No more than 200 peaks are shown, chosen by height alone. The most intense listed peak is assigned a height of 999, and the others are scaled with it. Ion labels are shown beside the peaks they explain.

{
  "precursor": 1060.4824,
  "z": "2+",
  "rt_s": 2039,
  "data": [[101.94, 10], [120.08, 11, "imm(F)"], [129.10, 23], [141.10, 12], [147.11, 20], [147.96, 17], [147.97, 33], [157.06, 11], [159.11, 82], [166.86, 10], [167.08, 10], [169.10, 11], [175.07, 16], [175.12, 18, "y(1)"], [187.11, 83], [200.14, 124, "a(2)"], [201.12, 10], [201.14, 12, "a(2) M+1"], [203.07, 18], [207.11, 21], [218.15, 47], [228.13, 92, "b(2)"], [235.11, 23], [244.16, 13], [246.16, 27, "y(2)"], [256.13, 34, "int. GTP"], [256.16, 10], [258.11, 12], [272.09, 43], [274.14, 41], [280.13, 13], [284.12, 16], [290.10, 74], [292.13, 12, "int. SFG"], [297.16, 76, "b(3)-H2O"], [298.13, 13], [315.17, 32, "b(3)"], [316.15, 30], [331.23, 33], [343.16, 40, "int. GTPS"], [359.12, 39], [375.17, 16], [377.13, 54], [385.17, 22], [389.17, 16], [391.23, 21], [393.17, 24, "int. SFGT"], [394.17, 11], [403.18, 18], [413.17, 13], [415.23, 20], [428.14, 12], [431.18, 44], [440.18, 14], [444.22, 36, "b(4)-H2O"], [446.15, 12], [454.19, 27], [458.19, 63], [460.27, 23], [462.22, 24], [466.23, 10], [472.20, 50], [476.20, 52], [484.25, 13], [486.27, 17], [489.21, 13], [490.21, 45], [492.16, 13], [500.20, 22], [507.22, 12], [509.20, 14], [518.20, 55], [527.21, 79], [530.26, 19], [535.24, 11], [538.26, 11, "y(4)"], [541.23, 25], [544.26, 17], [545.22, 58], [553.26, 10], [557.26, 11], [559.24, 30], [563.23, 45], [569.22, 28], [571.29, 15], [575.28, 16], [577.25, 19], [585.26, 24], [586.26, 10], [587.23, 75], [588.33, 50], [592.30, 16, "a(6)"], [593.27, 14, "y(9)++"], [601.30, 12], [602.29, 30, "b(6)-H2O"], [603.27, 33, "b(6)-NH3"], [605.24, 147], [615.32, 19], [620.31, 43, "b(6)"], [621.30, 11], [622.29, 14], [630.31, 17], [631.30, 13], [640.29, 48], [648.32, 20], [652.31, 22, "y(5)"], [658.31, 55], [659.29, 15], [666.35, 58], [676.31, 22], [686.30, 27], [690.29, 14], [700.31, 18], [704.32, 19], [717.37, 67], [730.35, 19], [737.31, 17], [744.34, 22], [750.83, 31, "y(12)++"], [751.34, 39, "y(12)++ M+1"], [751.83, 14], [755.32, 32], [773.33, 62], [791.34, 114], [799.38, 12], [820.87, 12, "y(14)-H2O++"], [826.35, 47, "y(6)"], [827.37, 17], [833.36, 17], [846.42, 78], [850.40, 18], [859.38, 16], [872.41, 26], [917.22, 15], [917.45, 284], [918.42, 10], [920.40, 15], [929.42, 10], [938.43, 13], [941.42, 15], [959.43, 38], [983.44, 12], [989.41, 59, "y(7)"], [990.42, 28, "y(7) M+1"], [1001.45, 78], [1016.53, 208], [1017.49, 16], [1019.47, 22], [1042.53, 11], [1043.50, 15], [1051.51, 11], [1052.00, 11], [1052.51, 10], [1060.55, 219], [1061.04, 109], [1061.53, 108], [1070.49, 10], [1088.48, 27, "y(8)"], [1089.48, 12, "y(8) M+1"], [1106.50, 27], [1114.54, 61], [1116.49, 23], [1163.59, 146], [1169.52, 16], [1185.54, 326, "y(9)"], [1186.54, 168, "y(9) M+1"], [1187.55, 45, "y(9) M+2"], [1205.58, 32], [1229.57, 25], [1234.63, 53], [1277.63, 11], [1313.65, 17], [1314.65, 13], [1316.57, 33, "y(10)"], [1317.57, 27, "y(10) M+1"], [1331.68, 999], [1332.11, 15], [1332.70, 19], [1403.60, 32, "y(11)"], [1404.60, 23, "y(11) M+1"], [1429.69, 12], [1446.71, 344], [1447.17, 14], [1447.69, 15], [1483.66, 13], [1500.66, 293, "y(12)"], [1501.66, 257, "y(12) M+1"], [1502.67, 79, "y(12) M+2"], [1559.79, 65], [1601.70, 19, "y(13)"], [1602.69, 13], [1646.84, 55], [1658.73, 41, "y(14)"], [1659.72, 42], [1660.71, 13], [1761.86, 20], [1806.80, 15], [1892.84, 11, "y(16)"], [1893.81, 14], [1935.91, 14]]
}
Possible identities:
#1 NISFGTPSMPVYC[+71.0371]NYEAR, probability 75%
Observed mass: 2118.950 Da

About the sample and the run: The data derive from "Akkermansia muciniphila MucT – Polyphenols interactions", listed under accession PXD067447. Sample source (organism): Akkermansia muciniphila ATCC BAA-835. Conditions of this sample: strain: MucT (ATCC BAA-835); material: cells; medium: basal medium; treatment: vehicle control; time: 21 h. The digest was prepared with trypsin. Spectra from Orbitrap Exploris 480, fragmentation method HCD.